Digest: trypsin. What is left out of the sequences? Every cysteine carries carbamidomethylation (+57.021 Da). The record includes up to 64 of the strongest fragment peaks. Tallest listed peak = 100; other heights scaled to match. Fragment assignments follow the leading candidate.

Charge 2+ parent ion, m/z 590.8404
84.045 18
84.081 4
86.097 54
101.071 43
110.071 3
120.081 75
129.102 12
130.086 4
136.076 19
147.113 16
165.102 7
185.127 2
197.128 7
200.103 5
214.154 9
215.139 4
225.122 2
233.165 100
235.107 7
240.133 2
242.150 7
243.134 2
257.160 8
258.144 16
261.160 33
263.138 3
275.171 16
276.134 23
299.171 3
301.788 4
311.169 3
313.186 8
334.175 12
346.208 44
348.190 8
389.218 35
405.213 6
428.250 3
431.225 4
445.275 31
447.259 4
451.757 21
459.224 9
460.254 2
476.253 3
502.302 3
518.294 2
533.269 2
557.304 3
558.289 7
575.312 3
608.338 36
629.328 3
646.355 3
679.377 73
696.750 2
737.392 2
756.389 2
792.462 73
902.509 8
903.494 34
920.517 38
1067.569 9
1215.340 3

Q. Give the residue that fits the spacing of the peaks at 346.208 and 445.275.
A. For a gap of 99.067, the match is valine (V), with residue mass 99.068.

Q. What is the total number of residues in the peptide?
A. The peptide is 10 residues long.

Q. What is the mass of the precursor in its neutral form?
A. The expression (m/z − 1.00728) × 2 evaluates to 1179.666 Da.

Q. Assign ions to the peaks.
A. 147.11 = y1 +K, 275.17 = y2 +Q, 346.21 = y3 +A, 445.28 = y4 +V, 608.34 = y5 +Y, 679.38 = y6 +A, 792.46 = y7 +L, 920.52 = y8 +Q, 261.16 = b2 +LF, 389.22 = b3 +Q, 502.30 = b4 +L, 129.10 = y1-H2O, 130.09 = y1-NH3, 257.16 = y2-H2O, 258.14 = y2-NH3, 428.25 = y4-NH3, 903.49 = y8-NH3, 233.17 = a2, 185.13 = int. LA, 200.10 = int. AQ, 214.15 = int. QL-CO, 235.11 = int. AY, 242.15 = int. QL, 263.14 = int. YV, 276.13 = int. FQ, 299.17 = int. VAQ, 313.19 = int. QLA, 334.18 = int. AYV, 348.19 = int. LAY, 405.21 = int. AYVA, 447.26 = int. LAYV, 460.25 = int. FQLA, 476.25 = int. QLAY, 84.05 = imm(Q-NH3), 84.08 = imm(K-NH3), 86.10 = imm(L/I), 101.07 = imm(Q), 120.08 = imm(F), 136.08 = imm(Y)

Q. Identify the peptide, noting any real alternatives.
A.
1. LFQLAYVAQK (confidence 99%)